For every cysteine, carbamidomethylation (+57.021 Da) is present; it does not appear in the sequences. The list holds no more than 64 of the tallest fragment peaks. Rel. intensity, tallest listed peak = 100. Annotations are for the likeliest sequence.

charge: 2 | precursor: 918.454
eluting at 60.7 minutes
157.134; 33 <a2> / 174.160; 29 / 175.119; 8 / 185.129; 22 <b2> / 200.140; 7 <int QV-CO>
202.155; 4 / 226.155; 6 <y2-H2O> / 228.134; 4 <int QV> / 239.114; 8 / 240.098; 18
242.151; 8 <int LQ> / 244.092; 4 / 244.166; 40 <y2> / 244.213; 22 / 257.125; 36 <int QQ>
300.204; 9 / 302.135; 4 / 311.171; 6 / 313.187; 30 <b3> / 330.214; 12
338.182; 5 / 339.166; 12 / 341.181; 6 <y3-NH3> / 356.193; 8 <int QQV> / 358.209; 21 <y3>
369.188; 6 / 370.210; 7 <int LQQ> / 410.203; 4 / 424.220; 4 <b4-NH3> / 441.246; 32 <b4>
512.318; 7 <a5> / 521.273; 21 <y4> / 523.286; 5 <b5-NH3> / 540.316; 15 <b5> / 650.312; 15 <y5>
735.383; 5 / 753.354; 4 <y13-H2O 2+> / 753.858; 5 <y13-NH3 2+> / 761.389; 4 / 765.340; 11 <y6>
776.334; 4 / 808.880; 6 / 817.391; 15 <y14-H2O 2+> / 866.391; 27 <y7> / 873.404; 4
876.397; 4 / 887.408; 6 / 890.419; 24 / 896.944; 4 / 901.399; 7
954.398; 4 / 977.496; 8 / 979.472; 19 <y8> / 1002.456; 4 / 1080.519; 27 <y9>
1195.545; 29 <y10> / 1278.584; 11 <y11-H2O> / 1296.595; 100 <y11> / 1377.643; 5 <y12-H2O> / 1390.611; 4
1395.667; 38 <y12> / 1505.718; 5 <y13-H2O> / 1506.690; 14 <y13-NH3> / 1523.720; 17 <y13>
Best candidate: ALQQVTDTLTDEYNPK
Estimated probability: 0.99
PTMs: none | Explained intensity: 73% | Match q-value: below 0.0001 | From protein: Protein MAK16 homolog (EHI_198690, C4LWR5) | Protein's organism: Entamoeba histolytica | Stretches of unproven order: A1-L2, P15-K16

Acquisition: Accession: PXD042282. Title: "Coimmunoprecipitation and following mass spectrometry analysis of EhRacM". Taxonomy: Entamoeba histolytica HM-1:IMSS. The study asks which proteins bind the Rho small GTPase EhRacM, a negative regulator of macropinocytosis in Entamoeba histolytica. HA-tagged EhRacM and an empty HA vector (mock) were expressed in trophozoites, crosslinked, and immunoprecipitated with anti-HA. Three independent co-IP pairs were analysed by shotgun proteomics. Recorded for this sample: strain: HM-1:IMSS; material: trophozoites; genotype: HA-EhRacM overexpression; treatment: DSP crosslinking; medium: BIS medium; extract: anti-HA co-immunoprecipitation eluate. Peptides were generated by digestion with trypsin. Run on Orbitrap Fusion Lumos.